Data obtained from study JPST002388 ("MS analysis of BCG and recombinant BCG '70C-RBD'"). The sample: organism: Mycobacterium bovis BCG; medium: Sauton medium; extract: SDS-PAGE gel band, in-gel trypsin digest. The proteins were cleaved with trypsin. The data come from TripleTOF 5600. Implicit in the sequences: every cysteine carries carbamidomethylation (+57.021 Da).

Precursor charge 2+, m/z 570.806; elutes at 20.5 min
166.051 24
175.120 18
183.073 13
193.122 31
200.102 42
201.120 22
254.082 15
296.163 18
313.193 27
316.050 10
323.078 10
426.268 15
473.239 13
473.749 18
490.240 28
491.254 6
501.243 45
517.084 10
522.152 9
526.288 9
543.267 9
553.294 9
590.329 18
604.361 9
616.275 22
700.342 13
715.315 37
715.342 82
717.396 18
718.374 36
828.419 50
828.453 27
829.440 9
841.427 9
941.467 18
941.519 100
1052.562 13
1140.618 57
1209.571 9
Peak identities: y1 +R = 175.120, y3 +YY = 501.243, y4 +D = 616.275, y5 +V = 715.342, y6 +I = 828.419, y7 +I = 941.519, b2 +AQ = 200.102, b3 +I = 313.193, b4 +I = 426.268, y8-H2O(2+) = 526.288, b2-NH3 = 183.073, b3-NH3 = 296.163, internal-IVDY = 491.254
ID: AQIIVDYYR
Certainty: 0.99
Not ruled out: -
Explained intensity: 48%